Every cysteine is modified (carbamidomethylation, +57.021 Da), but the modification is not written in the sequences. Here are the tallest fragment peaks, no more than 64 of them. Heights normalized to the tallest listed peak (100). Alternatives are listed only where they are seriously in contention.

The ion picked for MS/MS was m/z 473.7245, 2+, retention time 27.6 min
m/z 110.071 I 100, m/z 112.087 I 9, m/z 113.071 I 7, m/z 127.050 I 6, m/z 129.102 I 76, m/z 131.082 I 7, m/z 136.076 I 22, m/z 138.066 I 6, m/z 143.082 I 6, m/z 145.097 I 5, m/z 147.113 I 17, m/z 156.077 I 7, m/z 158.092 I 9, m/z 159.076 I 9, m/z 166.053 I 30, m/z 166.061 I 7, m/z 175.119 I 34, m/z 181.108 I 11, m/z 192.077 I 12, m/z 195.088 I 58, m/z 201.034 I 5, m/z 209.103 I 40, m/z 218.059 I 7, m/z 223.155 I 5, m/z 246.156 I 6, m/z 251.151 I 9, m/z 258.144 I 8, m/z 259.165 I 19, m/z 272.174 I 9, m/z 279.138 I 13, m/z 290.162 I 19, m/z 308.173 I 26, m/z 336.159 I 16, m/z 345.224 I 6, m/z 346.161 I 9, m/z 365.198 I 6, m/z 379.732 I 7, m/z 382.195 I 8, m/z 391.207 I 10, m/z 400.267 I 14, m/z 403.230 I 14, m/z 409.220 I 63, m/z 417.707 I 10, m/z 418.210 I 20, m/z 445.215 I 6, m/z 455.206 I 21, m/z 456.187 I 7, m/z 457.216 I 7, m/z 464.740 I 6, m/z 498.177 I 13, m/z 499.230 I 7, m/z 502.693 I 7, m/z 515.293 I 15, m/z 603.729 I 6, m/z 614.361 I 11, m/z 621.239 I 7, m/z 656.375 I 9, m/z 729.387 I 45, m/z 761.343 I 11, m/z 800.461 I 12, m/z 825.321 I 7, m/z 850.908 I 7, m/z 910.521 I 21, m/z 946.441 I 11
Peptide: GCDVDKPR 99%
PTMs: only the fixed ones
Molecular formula: C37H63N13O14S
Backbone bonds with an ion: 7 of 7
Precursor neutral mass: 945.434 Da
Order not fixed by the main ion series: none
Fragment annotation: 112.087 [imm R-NH3], 158.092 [y1-NH3], 175.119 [y1], 218.059 [b2], 272.174 [y2], 365.198 [y6^2], 400.267 [y3], 445.215 [y7^2], 515.293 [y4], 614.361 [y5], 729.387 [y6], 946.441 [parent]

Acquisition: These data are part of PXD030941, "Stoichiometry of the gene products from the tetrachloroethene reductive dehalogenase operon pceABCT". Cell-free extracts and soluble and membrane fractions from cultures grown on H2 with tetrachloroethene were analysed by discovery shotgun proteomics. These runs guided peptide selection for a targeted, heavy-peptide quantification. Proteins were digested with trypsin. Instrument of acquisition: Orbitrap Exploris 480.